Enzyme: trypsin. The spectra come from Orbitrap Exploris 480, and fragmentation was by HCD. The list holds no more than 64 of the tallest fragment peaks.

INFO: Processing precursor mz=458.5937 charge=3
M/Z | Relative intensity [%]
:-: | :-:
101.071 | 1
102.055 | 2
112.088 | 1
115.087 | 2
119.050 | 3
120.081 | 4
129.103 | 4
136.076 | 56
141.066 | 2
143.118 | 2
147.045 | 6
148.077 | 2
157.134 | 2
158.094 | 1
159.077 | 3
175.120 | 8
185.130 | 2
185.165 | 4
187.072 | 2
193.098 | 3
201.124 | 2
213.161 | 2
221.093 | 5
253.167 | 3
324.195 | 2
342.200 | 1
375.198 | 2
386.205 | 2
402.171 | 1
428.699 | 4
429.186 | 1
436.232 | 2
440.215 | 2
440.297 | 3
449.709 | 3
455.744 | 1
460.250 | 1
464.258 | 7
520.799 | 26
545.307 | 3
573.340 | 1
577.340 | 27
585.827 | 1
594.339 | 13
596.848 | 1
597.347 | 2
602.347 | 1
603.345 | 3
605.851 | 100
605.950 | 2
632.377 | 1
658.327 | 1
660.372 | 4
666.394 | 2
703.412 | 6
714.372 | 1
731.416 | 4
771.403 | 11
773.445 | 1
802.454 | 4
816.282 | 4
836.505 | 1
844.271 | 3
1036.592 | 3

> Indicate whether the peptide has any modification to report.
No modifications to list.

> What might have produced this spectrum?
YGLLRPEGIAER - 99%

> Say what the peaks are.
102.055 is imm(E); 112.088 is imm(R-NH3); 136.076 is imm(Y); 157.134 is IA-CO internal; 158.094 is y1-NH3; 159.077 is EG-CO internal; 175.120 is y1; 185.130 is IA internal; 187.072 is EG internal; 193.098 is a2; 221.093 is b2; 342.200 is b6-NH3(2+); 375.198 is y3; 386.205 is y7(2+); 440.297 is GLLR internal; 455.744 is y8-NH3(2+); 464.258 is y8(2+); 520.799 is y9(2+); 545.307 is y5; 577.340 is y10(2+); 596.848 is y11-H2O(2+); 597.347 is y11-H2O(2+) 13C; 605.851 is y11(2+); 771.403 is y7

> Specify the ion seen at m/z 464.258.
The ion y8(2+) gives the peak at m/z 464.258; it corresponds to the last 8 residues (RPEGIAER), charge 2+.

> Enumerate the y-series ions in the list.
y1, y3, y5, y7, y8, y9, y10 and y11.

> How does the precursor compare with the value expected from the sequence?
Calc. m/z 458.5894, error +9.4 ppm.